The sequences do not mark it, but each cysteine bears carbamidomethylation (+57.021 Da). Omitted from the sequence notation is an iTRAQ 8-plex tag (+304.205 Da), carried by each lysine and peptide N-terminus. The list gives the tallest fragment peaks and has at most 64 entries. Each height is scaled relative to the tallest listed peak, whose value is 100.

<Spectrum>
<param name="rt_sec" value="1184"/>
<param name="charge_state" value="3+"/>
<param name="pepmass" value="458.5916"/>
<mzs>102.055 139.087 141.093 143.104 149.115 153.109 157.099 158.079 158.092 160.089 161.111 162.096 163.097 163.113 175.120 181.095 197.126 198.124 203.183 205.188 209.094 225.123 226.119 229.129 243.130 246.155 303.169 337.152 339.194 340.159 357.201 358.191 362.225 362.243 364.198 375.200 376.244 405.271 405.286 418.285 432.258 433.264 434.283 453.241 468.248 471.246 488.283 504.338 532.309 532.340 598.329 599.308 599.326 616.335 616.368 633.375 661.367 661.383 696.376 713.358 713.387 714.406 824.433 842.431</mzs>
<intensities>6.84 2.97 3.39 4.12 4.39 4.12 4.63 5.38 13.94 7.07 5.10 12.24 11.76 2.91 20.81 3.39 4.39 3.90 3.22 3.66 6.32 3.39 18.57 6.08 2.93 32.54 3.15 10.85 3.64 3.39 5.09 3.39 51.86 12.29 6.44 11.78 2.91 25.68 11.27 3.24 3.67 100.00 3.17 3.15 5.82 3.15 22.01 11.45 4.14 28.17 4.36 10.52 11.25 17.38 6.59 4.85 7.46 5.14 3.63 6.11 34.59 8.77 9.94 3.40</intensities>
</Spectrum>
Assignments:
433.264 b2
713.387 y6
246.155 y2
532.340 b3
405.271 a2
488.283 y4
175.120 y1
226.119 PQ internal
616.335 y5
158.092 y1-NH3
375.200 y3
504.338 a3
599.308 y5-NH3
824.433 y7-H2O
102.055 E immonium
229.129 y2-NH3
468.248 EPQL internal
661.383 b4
357.201 y6^2
598.329 y5-H2O
198.124 PQ-CO internal
696.376 y6-NH3
842.431 y7
Suggested sequence: GAVEPQLEAR
Confidence: high, 99%
Alternatives: n/a
Modifications: only the fixed ones | Theoretical neutral mass: 1372.7617 Da | Precursor error: -6.4 ppm | Intensity explained: 60% | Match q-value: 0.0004 | Order not fixed by the main ion series: G1-A2

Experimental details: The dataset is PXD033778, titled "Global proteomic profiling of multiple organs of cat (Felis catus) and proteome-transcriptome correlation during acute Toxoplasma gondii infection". The specimen is from Felis catus. Peptides were produced with trypsin as the protease. Data were collected on TripleTOF 5600.